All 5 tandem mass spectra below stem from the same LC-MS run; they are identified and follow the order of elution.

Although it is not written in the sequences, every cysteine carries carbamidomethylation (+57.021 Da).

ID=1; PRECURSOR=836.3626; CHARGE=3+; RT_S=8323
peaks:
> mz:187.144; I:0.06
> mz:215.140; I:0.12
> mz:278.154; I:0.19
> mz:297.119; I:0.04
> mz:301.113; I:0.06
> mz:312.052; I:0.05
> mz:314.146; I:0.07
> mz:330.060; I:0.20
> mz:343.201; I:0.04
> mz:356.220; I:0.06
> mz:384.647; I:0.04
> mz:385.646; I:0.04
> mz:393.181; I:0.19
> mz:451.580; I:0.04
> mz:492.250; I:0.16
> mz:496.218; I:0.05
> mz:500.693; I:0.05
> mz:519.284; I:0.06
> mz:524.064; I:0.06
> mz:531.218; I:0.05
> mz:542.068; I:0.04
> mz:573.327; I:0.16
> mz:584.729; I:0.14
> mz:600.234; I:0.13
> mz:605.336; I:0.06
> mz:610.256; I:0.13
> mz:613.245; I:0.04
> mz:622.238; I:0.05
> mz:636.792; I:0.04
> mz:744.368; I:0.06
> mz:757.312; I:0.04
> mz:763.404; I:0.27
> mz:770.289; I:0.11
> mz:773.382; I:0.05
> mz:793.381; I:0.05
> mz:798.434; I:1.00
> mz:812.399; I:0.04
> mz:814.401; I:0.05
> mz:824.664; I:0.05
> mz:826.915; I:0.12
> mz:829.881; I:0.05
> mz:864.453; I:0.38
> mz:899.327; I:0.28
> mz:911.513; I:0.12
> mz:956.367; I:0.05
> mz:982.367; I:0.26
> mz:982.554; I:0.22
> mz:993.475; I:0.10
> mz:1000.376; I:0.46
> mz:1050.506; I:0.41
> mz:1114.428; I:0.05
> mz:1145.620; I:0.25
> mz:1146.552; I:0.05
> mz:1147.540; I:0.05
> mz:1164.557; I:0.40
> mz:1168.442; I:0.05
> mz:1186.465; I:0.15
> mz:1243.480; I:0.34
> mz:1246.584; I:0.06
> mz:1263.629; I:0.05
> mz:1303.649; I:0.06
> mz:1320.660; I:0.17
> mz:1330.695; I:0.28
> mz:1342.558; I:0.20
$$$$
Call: HTQENCETWGVNGETGTLVDMK at M+1
Confidence: 90%
Molecular formula: C103H160N30O39S2; Share of listed intensity explained: 60%; Protein match: T-complex protein 1 subunit gamma (CCT3, P49368); Organism: Homo sapiens; Neutral mass: 2506.066 Da (M+1 peak)
Identified fragments:
1000.376 → b8
1050.506 → y10
1164.557 → y11
864.453 → y8
1243.480 → b10
899.327 → b7
763.404 → y7
982.367 → b8-18
1342.558 → b11
393.181 → y3
278.154 → y2
1320.660 → y13
492.250 → y4
1186.465 → b9
584.729 → b9-18^2
610.256 → b5
215.140 → int. TL
770.289 → b6
993.475 → y9
1246.584 → y12-17
187.144 → int. TL-28
605.336 → y5
301.113 → int. NGE
1168.442 → b9-18
1263.629 → y12
496.218 → b4
622.238 → b10^2
500.693 → b8^2
1147.540 → y11-17
1146.552 → y11-18
297.119 → b5-17^2
385.646 → b6^2
757.312 → b13^2
613.245 → b10-18^2

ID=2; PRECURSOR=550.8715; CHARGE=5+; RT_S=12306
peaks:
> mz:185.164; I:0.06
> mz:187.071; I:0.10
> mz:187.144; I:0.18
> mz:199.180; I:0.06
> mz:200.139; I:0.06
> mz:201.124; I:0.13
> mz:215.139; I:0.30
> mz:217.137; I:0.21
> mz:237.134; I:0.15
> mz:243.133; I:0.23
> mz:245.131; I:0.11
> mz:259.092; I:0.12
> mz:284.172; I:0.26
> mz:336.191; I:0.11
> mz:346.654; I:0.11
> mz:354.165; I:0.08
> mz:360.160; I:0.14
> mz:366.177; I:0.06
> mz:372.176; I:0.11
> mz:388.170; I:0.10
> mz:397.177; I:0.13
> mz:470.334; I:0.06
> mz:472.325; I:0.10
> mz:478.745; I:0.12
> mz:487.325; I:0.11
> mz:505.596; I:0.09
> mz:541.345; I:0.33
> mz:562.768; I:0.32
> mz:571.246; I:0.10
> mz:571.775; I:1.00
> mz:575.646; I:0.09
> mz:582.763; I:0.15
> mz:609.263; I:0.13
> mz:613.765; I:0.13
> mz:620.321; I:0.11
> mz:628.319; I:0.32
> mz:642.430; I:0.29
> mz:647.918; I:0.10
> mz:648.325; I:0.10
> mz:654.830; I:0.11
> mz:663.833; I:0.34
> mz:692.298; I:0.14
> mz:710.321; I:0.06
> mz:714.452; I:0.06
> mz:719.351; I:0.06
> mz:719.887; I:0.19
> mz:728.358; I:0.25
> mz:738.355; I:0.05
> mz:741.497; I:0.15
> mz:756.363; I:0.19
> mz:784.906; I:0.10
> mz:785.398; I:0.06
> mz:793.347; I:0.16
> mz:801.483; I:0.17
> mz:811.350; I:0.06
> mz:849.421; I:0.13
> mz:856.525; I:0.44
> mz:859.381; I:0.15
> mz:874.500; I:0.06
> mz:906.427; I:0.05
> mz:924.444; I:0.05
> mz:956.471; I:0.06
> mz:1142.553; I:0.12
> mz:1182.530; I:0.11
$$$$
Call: VHEENTTIEELEALGESLGKGDDHK
Confidence: 99%
Molecular formula: C115H184N32O46; Share of listed intensity explained: 62%; Protein match: Pre-mRNA-splicing factor 18 (PRPF18, Q99633); Organism: Homo sapiens; Neutral mass: 2749.321 Da
Identified fragments:
571.775 → y11^2
663.833 → y13^2
562.768 → y11-18^2
628.319 → y12^2
215.139 → int. TI
284.172 → y2
728.358 → y14^2
243.133 → int. IE
756.363 → y7
187.144 → int. TI-28
793.347 → b7-18
237.134 → b2
582.763 → b10-18^2
692.298 → b6-18
849.421 → y16^2
609.263 → b5
397.177 → b7-18^2
201.124 → int. SL
478.745 → y9^2
1142.553 → y11
259.092 → int. EE
1182.530 → b10
654.830 → y13-18^2
372.176 → int. IEE
346.654 → b6-18^2
784.906 → y15^2
571.246 → y5
187.071 → int. GE
354.165 → int. IEE-18
719.351 → y14-18^2
811.350 → b7
956.471 → y9
366.177 → b3
738.355 → y7-18
906.427 → b8-18
924.444 → b8

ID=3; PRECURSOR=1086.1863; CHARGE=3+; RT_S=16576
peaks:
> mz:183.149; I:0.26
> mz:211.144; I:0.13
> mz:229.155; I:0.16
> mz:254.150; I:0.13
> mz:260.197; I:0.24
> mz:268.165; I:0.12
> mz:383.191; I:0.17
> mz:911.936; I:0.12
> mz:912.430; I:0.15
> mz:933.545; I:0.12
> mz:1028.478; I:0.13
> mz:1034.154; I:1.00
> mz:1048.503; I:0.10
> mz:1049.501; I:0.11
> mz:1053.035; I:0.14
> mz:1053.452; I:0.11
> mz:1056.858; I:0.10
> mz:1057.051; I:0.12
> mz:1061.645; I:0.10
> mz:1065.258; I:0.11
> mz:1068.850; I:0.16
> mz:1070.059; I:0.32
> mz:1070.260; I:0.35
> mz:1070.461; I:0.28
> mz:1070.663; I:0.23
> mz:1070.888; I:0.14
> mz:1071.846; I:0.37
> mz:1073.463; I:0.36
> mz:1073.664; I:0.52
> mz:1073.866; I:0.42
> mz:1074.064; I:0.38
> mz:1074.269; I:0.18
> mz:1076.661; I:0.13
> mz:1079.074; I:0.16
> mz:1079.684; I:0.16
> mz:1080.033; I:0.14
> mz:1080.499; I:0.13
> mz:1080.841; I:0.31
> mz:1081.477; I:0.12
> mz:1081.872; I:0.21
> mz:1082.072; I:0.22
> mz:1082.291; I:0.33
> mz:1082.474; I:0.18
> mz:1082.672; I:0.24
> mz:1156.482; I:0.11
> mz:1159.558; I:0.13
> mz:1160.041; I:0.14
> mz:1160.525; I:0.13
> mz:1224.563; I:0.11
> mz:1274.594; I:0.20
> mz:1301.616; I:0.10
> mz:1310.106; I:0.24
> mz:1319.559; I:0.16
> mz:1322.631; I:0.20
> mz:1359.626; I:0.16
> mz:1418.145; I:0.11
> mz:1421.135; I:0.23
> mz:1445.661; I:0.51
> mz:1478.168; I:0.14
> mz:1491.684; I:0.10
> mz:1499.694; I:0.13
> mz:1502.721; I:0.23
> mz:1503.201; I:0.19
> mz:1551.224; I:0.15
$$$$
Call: [+43.0058]-LPIGDVATQYFADRDMFCAGRVPEEDLK
Confidence: 90%
Molecular formula: C142H218N38O46S2; Share of listed intensity explained: 25%; Protein match: T-complex protein 1 subunit eta (CCT7, Q99832); Organism: Homo sapiens; Neutral mass: 3255.537 Da
Identified fragments:
1034.154 → y27^3
1445.661 → y25^2
1080.841 → p-17^3 isotope
1310.106 → y22^2
260.197 → y2
1274.594 → y21^2
1359.626 → y23^2
912.430 → y15^2 isotope
1160.041 → y19^2
1080.499 → p-17^3
254.150 → b2
911.936 → y15^2

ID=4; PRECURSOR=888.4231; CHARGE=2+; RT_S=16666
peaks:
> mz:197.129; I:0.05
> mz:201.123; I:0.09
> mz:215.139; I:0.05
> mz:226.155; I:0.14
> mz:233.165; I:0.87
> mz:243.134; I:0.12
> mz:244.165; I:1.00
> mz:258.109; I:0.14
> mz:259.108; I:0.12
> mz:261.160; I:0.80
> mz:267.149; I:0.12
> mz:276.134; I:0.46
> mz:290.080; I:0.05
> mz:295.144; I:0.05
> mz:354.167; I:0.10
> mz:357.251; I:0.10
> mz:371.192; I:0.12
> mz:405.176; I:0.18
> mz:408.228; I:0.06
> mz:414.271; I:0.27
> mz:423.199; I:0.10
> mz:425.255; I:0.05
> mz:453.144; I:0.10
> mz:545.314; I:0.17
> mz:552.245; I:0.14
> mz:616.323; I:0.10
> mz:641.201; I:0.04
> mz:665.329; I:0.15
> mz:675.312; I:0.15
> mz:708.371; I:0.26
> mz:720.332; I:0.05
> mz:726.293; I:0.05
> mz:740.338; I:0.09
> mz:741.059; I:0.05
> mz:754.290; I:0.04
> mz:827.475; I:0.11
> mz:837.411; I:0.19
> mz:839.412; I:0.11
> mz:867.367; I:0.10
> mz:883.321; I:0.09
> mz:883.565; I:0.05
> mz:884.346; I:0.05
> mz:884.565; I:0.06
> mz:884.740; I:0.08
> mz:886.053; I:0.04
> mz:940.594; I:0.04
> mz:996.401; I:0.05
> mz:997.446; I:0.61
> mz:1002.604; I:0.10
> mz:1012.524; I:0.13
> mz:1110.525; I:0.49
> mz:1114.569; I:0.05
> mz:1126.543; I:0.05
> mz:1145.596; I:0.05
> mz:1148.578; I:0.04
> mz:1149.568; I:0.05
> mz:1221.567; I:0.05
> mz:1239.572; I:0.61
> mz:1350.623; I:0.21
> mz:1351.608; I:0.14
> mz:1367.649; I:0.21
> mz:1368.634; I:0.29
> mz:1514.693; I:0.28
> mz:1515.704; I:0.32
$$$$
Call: IFFQELCEYMGLPK at M+1
Confidence: 90%
Molecular formula: C83H123N17O22S2; Share of listed intensity explained: 77%; Protein match: Pre-mRNA-splicing factor CWC22 homolog (CWC22, Q9HCG8); Organism: Homo sapiens; Neutral mass: 1774.832 Da (M+1 peak)
Identified fragments:
244.165 → y2
233.165 → a2
261.160 → b2
1239.572 → y10
997.446 → y8
1110.525 → y9
276.134 → int. FQ
1515.704 → y12 isotope
1514.693 → y12
414.271 → y4
708.371 → y6
1367.649 → y11
1350.623 → y11-17
837.411 → y7
405.176 → int. FQE
545.314 → y5
665.329 → b5
675.312 → y11-18^2
226.155 → y2-18
258.109 → int. QE
552.245 → int. FFQE
267.149 → int. FF-28
243.134 → int. EL
371.192 → int. QEL
423.199 → int. FFQ
357.251 → y3
453.144 → int. CEY
408.228 → b3
295.144 → int. FF
290.080 → int. CE
1221.567 → y10-18
215.139 → int. EL-28

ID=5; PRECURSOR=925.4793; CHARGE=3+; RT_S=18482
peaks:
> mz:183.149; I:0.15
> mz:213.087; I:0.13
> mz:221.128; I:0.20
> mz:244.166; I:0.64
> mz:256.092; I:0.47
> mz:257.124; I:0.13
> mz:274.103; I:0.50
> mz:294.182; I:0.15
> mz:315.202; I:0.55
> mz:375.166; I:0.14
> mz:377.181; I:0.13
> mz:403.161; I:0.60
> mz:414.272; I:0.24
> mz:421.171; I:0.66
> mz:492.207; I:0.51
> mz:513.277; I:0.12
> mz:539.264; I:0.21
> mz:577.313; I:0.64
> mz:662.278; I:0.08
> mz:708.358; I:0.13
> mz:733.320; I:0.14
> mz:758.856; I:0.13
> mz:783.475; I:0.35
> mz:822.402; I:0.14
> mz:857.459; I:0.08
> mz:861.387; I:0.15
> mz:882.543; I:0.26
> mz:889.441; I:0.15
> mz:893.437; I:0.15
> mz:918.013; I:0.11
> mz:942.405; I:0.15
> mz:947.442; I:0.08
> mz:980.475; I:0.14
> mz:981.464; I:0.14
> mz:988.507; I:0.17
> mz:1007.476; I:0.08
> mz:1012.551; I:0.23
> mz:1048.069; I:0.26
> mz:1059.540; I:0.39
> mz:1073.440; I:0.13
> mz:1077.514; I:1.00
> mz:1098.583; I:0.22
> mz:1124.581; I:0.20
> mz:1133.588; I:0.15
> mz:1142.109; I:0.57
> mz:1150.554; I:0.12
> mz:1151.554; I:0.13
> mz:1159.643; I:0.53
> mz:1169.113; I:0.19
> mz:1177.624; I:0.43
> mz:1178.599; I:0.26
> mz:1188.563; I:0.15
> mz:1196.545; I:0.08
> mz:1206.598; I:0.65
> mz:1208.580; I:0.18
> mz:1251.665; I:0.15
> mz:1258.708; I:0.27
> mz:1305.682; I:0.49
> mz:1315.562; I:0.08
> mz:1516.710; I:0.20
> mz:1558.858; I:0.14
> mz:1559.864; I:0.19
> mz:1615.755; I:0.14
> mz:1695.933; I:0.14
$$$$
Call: [+43.0058]-ETFASTASQLHSNVVNYVQQIVAPK
Confidence: 99%
Molecular formula: C122H192N34O40; Share of listed intensity explained: 55%; Protein match: Aminopeptidase B (RNPEP, Q9H4A4); Organism: Homo sapiens; Neutral mass: 2773.416 Da
Identified fragments:
421.171 → b3
244.166 → y2
403.161 → b3-18
1142.109 → y21^2
315.202 → y3
1159.643 → y10
492.207 → b4
274.103 → b2
256.092 → b2-18
1177.624 → y22^2
783.475 → y7
1258.708 → y11
882.543 → y8
1048.069 → y19^2
414.272 → y4
1012.551 → y18^2
1098.583 → y20^2
1516.710 → b14
1559.864 → y14 isotope
1169.113 → y22-17^2
1133.588 → y21-17^2
1615.755 → b15
733.320 → b7-18
1695.933 → y15
1558.858 → y14
257.124 → int. QQ
377.181 → int. VNY
758.856 → b14^2
662.278 → b6-18

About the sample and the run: Taxon: Homo sapiens. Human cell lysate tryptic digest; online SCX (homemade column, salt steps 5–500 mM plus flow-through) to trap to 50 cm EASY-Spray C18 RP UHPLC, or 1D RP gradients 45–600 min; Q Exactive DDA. Experimental condition: material: cell lysate tryptic digest; method: 1D RP UHPLC-MS/MS, 360 min gradient. Proteins were digested with trypsin. Fragmentation technique: HCD.